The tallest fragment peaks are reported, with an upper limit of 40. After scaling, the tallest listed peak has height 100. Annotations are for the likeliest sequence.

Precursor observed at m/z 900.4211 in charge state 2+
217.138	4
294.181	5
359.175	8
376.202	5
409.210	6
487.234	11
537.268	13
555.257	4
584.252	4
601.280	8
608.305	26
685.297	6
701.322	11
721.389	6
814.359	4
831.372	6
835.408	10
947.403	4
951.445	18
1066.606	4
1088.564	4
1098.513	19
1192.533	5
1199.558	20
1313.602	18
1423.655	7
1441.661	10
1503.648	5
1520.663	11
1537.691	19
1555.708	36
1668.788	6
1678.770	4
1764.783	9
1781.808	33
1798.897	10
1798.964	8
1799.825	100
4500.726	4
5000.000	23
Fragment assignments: 294.181 is y2 +FK; 409.210 is y3 +D; 537.268 is y4 +Q; 608.305 is y5 +A; 721.389 is y6 +I; 951.445 is y8 +DD; 1098.513 is y9 +F; 1199.558 is y10 +T; 1313.602 is y11 +N; 1441.661 is y12 +Q; 1555.708 is y13 +N; 1668.788 is y14 +I; 359.175 is b3 +MIN; 487.234 is b4 +Q; 601.280 is b5 +N; 1192.533 is b10; 1423.655 is y12-H2O; 1537.691 is y13-H2O; 584.252 is b5-NH3; 685.297 is b6-NH3; 947.403 is b8-NH3; 217.138 is a2; 1799.825 is precursor
Peptide call: MINQNTFDDIAQDFK (confident)
Mods: none | Chemical formula: C78H118N20O27S | Monoisotopic mass: 1798.8196 Da | Precursor mass error: +4.5 ppm | Matched intensity: 70% | Bonds covered: 12 of 14 | Observed mass: 1798.828 Da | Order not shown by the fragments: F14-K15

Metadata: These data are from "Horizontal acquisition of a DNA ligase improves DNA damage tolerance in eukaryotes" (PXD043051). The material is from Adineta vaga. Digest: trypsin. The instrument used was timsTOF Pro.